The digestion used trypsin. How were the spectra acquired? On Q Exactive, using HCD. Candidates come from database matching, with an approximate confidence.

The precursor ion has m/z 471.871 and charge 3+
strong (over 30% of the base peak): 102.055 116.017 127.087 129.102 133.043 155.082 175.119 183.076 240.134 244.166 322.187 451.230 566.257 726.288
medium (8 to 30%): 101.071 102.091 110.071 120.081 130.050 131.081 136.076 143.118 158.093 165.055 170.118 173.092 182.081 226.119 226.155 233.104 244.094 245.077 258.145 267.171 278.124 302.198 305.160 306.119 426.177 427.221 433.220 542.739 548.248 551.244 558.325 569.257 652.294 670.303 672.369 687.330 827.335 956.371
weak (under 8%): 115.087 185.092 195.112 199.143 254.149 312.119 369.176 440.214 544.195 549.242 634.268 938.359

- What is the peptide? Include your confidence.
  EAEKETC[Carbamidomethyl]DEFR (prob. 99%)

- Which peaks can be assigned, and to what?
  {"566.257": "y4", "322.187": "y2", "133.043": "C(cam) immonium", "102.055": "a1", "175.119": "y1", "451.230": "y3", "183.076": "b2-H2O", "240.134": "internal-EK-H2O", "726.288": "y5", "120.081": "F immonium", "433.220": "y3-H2O", "158.093": "y1-NH3", "569.257": "b5-H2O", "173.092": "a2", "670.303": "b6-H2O", "305.160": "y2-NH3", "827.335": "y6", "956.371": "y7", "226.119": "y3^2+", "548.248": "y4-H2O", "258.145": "internal-EK", "542.739": "y8^2+", "245.077": "internal-DE", "440.214": "b4-H2O", "312.119": "b3-H2O", "634.268": "y10-NH3^2+", "938.359": "y7-H2O"}

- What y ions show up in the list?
  y1, y2, y3, y4, y5, y6, y7 and y8.

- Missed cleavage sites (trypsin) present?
  1 in total, after K4.